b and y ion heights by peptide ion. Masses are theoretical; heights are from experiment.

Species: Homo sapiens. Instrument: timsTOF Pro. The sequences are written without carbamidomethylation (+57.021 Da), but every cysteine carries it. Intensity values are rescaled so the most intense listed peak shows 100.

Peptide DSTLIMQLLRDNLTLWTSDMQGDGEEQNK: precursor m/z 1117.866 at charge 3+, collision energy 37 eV
261.156: 25.46 "y(2)"
389.214: 57.13 "y(3)"
417.198: 78.91 "b(4)"
518.257: 39.75 "y(4)"
530.282: 53.42 "b(5)"
647.299: 77.64 "y(5)"
700.864: 36.65 "b(12)^2+"
704.321: 39.14 "y(6)"
719.791: 31.05 "y(13)^2+"
757.406: 42.24 "b(13)^2+"
807.930: 60.89 "b(14)^2+"
812.831: 95.65 "y(14)^2+"
819.348: 46.58 "y(7)"
864.472: 24.22 "b(15)^2+"
869.373: 47.83 "y(15)^2+"
876.369: 91.31 "y(8)"
902.465: 100.00 "b(8)"
919.897: 57.13 "y(16)^2+"
957.511: 80.13 "b(16)^2+"
1004.428: 19.25 "y(9)"
1008.035: 56.54 "b(17)^2+"
1109.065: 54.64 "b(19)^2+"
1169.024: 5.59 "y(20)^2+"
1171.650: 17.40 "b(10)"
1174.585: 77.00 "b(20)^2+"
1225.566: 31.05 "y(21)^2+"
1238.614: 42.85 "b(21)^2+"
1250.495: 54.64 "y(11)"
1267.125: 38.50 "b(22)^2+"
1337.527: 30.44 "y(12)"
1438.575: 29.81 "y(13)"

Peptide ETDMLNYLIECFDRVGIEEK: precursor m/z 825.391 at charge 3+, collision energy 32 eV
346.124: 40.77 "b(3)"
477.165: 48.05 "b(4)"
518.282: 55.32 "y(4)"
575.304: 18.93 "y(5)"
590.249: 42.72 "b(5)"
691.324: 38.35 "y(11)^2+"
704.292: 44.17 "b(6)"
747.867: 59.23 "y(12)^2+"
804.409: 26.71 "y(13)^2+"
867.355: 33.98 "b(7)"
885.940: 100.00 "y(14)^2+"
942.962: 49.51 "y(15)^2+"
1065.024: 11.16 "y(17)^2+"
1122.537: 39.33 "y(18)^2+"

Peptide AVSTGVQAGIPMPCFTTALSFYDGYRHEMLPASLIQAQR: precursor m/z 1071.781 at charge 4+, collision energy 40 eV
416.214: 60.40 "b(5)"
502.273: 42.94 "y(4)"
515.282: 46.31 "b(6)"
643.341: 49.66 "b(7)"
714.378: 61.77 "b(8)"
771.400: 63.09 "b(9)"
815.473: 54.35 "y(7)"
884.484: 100.00 "b(10)"
981.536: 30.88 "b(11)"
1074.536: 53.03 "y(18)^2+"
1191.587: 46.31 "y(20)^2+"

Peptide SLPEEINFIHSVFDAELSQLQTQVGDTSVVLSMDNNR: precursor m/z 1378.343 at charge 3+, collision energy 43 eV
518.232: 96.09 "y(4)"
736.304: 100.00 "y(6)"
849.388: 44.17 "y(7)"
932.447: 92.19 "y(17)^2+"
948.457: 50.63 "y(8)"
1407.653: 76.61 "y(13)"

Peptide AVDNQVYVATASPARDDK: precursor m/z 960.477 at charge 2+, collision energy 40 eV
400.183: 72.31 "b(4)"
528.241: 26.15 "b(5)"
701.358: 100.00 "y(6)"
889.441: 47.68 "b(8)"
960.474: 73.10 "y(9)"
960.479: 63.09 "b(9)"
1031.512: 40.77 "y(10)"
1132.563: 21.53 "b(11)"
1293.643: 37.70 "y(12)"
1392.712: 22.30 "y(13)"

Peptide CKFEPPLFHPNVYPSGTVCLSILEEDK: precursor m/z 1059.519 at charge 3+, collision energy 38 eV
289.133: 97.51 "b(2)"
565.244: 39.16 "b(4)"
662.297: 93.31 "b(5)"
815.398: 68.31 "b(13)^2+"
833.425: 100.00 "y(7)"
1019.502: 64.99 "b(8)"
1106.540: 70.02 "y(9)"
1156.561: 64.99 "b(9)"

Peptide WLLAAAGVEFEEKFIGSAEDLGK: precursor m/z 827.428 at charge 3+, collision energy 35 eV
582.817: 72.22 "y(11)^2+"
647.338: 71.68 "y(12)^2+"
711.859: 50.00 "y(13)^2+"
722.877: 40.55 "b(13)^2+"
776.378: 49.44 "y(8)"
785.393: 43.90 "y(14)^2+"
899.449: 100.00 "y(16)^2+"
911.499: 71.09 "b(9)"
960.499: 67.77 "b(18)^2+"
963.478: 50.00 "y(18)^2+"
1036.531: 6.11 "y(10)"
1082.533: 44.43 "b(20)^2+"
1091.057: 44.43 "y(21)^2+"
1147.599: 33.89 "y(22)^2+"
1164.626: 26.66 "y(11)"
1187.609: 27.22 "b(11)"
1293.668: 33.33 "y(12)"
1444.747: 23.89 "b(13)"

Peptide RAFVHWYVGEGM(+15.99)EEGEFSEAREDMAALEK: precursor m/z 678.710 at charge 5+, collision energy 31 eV
276.155: 48.05 "y(2)"
306.174: 31.81 "b(5)^2+"
375.214: 33.76 "b(3)"
389.239: 14.61 "y(3)"
399.214: 37.67 "b(6)^2+"
474.282: 39.60 "b(4)"
480.746: 20.78 "b(7)^2+"
530.280: 41.55 "b(8)^2+"
558.791: 75.00 "b(9)^2+"
567.285: 44.80 "y(10)^2+"
611.341: 75.34 "b(5)"
623.312: 71.09 "b(10)^2+"
631.806: 47.73 "y(11)^2+"
651.823: 100.00 "b(11)^2+"
662.354: 53.91 "y(6)"
675.322: 54.20 "y(12)^2+"
725.340: 32.79 "b(12)^2+"
748.856: 93.51 "y(13)^2+"
777.381: 17.53 "y(7)"
789.862: 31.49 "b(13)^2+"
797.421: 23.71 "b(6)"
813.377: 15.59 "y(14)^2+"
841.888: 79.88 "y(15)^2+"
854.383: 26.61 "b(14)^2+"
882.894: 37.01 "b(15)^2+"
906.409: 49.02 "y(16)^2+"
906.424: 34.08 "y(8)"
947.415: 6.82 "b(16)^2+"
960.484: 16.88 "b(7)"
970.931: 30.83 "y(17)^2+"
1059.552: 26.95 "b(8)"
1062.525: 16.88 "y(9)"
1072.959: 40.58 "y(19)^2+"
1245.616: 19.15 "b(10)"

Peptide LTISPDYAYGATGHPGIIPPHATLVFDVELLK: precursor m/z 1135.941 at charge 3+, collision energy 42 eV
415.255: 38.72 "b(4)"
601.392: 71.78 "y(5)"
627.335: 100.00 "b(6)"
692.895: 38.72 "y(12)^2+"
724.346: 87.11 "b(14)^2+"
789.948: 57.28 "y(14)^2+"
861.435: 65.33 "b(8)"
914.467: 71.78 "b(18)^2+"
980.069: 85.50 "y(18)^2+"
1163.152: 52.44 "y(22)^2+"
1191.663: 90.33 "y(23)^2+"
1273.194: 39.53 "y(24)^2+"

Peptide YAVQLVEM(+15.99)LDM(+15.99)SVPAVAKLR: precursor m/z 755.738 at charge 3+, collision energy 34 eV
586.404: 51.86 "y(5)"
731.891: 71.44 "y(13)^2+"
902.489: 75.20 "y(16)^2+"
966.518: 100.00 "y(17)^2+"
1016.052: 72.17 "y(18)^2+"
1178.576: 27.81 "b(10)"

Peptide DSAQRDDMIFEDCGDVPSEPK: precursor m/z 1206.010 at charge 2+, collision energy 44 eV
557.293: 53.03 "y(5)"
656.361: 53.71 "y(6)"
673.290: 49.00 "b(6)"
788.317: 100.00 "b(7)"
919.357: 49.00 "b(8)"
988.440: 57.71 "y(9)"